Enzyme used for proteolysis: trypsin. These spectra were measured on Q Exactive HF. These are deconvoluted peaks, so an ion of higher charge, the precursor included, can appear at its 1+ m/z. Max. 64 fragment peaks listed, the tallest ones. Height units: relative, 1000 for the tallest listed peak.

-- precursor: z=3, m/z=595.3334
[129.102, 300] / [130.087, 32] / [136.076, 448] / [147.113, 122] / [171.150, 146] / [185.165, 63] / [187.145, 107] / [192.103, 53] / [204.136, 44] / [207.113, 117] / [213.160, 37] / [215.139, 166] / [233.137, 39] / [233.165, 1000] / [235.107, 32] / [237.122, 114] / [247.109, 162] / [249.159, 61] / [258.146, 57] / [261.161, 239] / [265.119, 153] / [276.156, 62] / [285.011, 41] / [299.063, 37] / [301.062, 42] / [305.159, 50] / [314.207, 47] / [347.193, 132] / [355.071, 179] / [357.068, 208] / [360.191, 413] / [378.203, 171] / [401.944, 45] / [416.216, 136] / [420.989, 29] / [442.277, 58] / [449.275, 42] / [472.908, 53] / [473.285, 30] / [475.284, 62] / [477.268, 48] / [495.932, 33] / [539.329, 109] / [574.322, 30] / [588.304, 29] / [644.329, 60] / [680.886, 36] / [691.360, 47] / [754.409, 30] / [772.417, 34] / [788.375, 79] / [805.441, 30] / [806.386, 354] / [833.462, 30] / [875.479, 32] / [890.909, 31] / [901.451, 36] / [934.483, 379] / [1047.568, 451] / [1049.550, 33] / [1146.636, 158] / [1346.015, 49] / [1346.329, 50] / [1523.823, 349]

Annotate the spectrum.
y1-H2O = 129.102 | y1-NH3 = 130.087 | imm Y = 136.076 | y1 = 147.113 | LV-CO internal = 185.165 | TL-CO internal = 187.145 | LV internal = 213.160 | TL internal = 215.139 | a2 = 233.165 | YT-CO internal = 237.122 | YT-H2O internal = 247.109 | y2-H2O = 258.146 | b2 = 261.161 | YT internal = 265.119 | y2 = 276.156 | TLV internal = 314.207 | y3 = 347.193 | LYT-H2O internal = 360.191 | LYT internal = 378.203 | TDKA internal = 416.216 | y4 = 475.284 | YTLV internal = 477.268 | y12^2+ = 680.886 | y6 = 691.360 | y7-H2O = 788.375 | y7 = 806.386 | y8 = 934.483 | y9 = 1047.568 | y10 = 1146.636 | y13 = 1523.823

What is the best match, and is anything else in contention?
FLYTLVLKDTDKAEK, 99%